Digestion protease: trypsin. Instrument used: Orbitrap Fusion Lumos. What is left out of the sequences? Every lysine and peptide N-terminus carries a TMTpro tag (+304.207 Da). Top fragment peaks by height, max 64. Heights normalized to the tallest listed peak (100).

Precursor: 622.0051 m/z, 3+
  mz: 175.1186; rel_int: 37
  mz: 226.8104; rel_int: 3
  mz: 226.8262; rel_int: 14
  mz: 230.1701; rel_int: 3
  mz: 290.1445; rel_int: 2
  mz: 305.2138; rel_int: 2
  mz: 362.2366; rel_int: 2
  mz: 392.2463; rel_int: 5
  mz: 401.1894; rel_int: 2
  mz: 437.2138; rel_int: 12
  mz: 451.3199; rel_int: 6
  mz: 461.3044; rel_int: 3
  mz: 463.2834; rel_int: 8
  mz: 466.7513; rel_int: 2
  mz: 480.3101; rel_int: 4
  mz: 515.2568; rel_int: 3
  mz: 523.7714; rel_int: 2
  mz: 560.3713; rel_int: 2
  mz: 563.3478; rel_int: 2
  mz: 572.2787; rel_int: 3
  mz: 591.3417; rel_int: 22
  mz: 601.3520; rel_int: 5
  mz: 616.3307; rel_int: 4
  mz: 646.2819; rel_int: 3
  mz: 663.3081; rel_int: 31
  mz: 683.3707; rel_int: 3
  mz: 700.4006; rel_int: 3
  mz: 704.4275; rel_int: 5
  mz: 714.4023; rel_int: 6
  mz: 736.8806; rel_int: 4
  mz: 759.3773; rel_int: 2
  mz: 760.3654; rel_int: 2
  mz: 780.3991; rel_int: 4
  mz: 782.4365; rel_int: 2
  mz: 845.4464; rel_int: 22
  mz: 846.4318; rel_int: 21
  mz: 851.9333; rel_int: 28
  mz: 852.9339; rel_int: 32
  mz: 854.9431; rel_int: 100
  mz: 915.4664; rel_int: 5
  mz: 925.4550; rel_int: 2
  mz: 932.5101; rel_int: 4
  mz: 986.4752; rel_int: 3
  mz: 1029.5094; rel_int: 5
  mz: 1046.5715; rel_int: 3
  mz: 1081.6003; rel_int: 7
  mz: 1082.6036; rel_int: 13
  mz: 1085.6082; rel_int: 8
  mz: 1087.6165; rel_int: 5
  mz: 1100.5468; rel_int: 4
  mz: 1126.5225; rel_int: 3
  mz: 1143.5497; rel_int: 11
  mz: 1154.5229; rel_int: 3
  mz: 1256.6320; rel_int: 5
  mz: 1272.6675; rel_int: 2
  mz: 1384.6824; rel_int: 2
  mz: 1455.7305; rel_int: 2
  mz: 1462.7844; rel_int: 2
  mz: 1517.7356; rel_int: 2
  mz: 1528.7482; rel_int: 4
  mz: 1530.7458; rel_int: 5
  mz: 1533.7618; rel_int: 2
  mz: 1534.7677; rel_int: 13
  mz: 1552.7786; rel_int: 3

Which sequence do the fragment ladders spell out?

Precursor record: m/z 622.0051 | charge 3+ | neutral mass 1862.993 Da.

y ions, from the C-terminus, starting at water plus a proton (19.018):
y1 175.1186: +156.1008 = R
y2 290.1445: +115.0259 = D
y3 437.2138: +147.0693 = F
y5 663.3081: +226.0943 = perhaps E + P (order unknown)
Spacing between the final y ion and MH+: 1200.69 = a stretch that the mass alone does not identify

b series, reading in from the N-terminus, initial value a proton (1.007):
b1 392.2463: +391.2390 = S with the terminal +304.21
b2 463.2834: +71.0371 = A
b3 591.3417: +128.0583 = Q
b4 704.4275: +113.0858 = L/I
b6 932.5101: +228.0826 = perhaps M + P, or N + N (order unknown)

Across the two ladders, b 932.5101 to the complement of y 663.3081: 269.19 = perhaps L/I + R (order unknown)

Combined: SAQL<gap 228.0826><gap 269.19><gap 226.0943>FDR. These steps give only the mass of each gap. Leu and Ile weigh the same, so both are written L.

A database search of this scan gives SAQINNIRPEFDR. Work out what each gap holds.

- NN: calculated 228.086, observed 228.0826
- IR: calculated 269.185, observed 269.19
- PE: calculated 226.095, observed 226.0943
Peptide mass: 1862.992 Da (calculated).

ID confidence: secure, 99%
Peak identities: 175.1186 = y1; 290.1445 = y2; 305.2138 = cleaved tag; 392.2463 = b1; 437.2138 = y3; 463.2834 = b2; 466.7513 = y7^2; 515.2568 = y8-NH3^2; 523.7714 = y8^2; 563.3478 = a3; 572.2787 = y9-NH3^2; 591.3417 = b3; 601.3520 = b8^2; 616.3307 = prec-NH3^3; 646.2819 = y5-NH3; 663.3081 = y5; 704.4275 = b4; 714.4023 = b10^2; 736.8806 = y12^2; 845.4464 = b12^2; 915.4664 = y7-NH3; 932.5101 = b6; 1029.5094 = y8-NH3; 1143.5497 = y9-NH3; 1256.6320 = y10-NH3; 1455.7305 = y12-NH3